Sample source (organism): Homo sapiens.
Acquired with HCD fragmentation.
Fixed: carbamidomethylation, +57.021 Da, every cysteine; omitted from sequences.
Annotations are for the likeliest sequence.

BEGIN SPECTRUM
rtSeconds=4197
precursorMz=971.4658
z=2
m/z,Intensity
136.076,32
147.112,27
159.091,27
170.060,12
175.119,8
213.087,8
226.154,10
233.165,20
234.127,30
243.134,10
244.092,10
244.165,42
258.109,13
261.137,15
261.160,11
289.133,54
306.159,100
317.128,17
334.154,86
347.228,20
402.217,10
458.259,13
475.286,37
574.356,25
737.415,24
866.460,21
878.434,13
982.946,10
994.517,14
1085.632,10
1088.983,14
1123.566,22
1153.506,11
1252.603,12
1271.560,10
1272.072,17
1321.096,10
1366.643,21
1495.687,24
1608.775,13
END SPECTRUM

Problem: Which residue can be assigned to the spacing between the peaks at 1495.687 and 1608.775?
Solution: With a residue mass of 113.084, leucine or isoleucine (L/I) matches the gap of 113.088.

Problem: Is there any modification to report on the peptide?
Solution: Nope.

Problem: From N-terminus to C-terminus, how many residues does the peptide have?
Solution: 15 residues in total.

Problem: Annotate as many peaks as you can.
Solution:
ion	m/z
a2	306.159
b2	334.154
y4	475.286
Y immonium	136.076
y1	147.112
W immonium	159.091
y5	574.356
y6	737.415
y12	1495.687
y9	1123.566
y11	1366.643
y7	866.460
y3	347.228
internal FI-CO	233.165
y8	994.517
y13	1608.775
y4-NH3	458.259
internal EQ	258.109
y10	1252.603
internal FI	261.160
internal IE	243.134
internal EN	244.092

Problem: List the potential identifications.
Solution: WFIENEEQEYVQTVK
Certainty: 99%

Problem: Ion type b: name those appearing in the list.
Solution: b2.

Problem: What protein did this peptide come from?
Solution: Annexin A1 (ANXA1, P04083), residues 12 to 26.